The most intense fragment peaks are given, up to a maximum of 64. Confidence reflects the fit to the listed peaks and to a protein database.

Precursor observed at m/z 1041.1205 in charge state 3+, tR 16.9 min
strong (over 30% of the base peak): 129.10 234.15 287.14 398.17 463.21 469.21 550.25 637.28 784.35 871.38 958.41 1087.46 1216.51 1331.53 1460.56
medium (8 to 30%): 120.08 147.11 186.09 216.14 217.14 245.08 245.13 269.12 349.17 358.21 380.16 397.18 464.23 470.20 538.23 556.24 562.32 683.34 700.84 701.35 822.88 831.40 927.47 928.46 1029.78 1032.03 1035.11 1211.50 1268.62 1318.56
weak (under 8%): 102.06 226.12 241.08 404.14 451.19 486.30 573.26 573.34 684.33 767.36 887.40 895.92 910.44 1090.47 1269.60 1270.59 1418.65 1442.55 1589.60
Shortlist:
1. QGTQASKPFLSSADNEEDEESSFSSNDSK: 99%
Modified residues: none; Elemental formula: C127H193N35O57; Calculated monoisotopic mass: 3120.3280 Da; Precursor mass error: +3.8 ppm; Intensity explained: 86%; Bond coverage: 19 of 28; From protein: Glideosome-associated protein 40, putative (PF3D7_0515700, Q8I3V1); Precursor neutral mass: 3120.340 Da; Order not fixed by the main ion series: Q1-G2, Q4-A5, P8-N15
Fragment ions: y1+ (147.11), y2+ (234.15), y3+ (349.17), y4+ (463.21), y5+ (550.25), y6+ (637.28), y7+ (784.35), y8+ (871.38), y9+ (958.41), y10+ (1087.46), y11+ (1216.51), y12+ (1331.53), y13+ (1460.56), y14+ (1589.60), y24++ (1318.56), b2+ (186.09), b3+ (287.14), b6+ (573.26), b7+ (701.35), b16++ (831.40), b17++ (895.92), y1-H2O+ (129.10), y2-H2O+ (216.14), y13-H2O+ (1442.55), b3-H2O+ (269.12), b4-H2O+ (397.18), b4-NH3+ (398.17), b5-NH3+ (469.21), b6-NH3+ (556.24), b7-H2O+ (683.34), b7-NH3+ (684.33), b9-H2O+ (927.47), b9-NH3+ (928.46), b9-H2O++ (464.23), b14-H2O++ (700.84), b16-NH3++ (822.88), b17-NH3++ (887.40), prec-H2O+++ (1035.11), int. PF-CO (217.14), int. ED (245.08), int. PF (245.13), int. PFL (358.21), int. SSND (404.14), immonium E (102.06), immonium F (120.08)

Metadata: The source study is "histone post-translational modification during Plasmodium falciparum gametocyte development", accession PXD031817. Sample species: Plasmodium falciparum 3D7. Sample conditions: strain: 3D7; material: gametocytes; extract: acid-extracted histones, in-gel digest. The sample was digested using trypsin. MS used: Q Exactive Plus.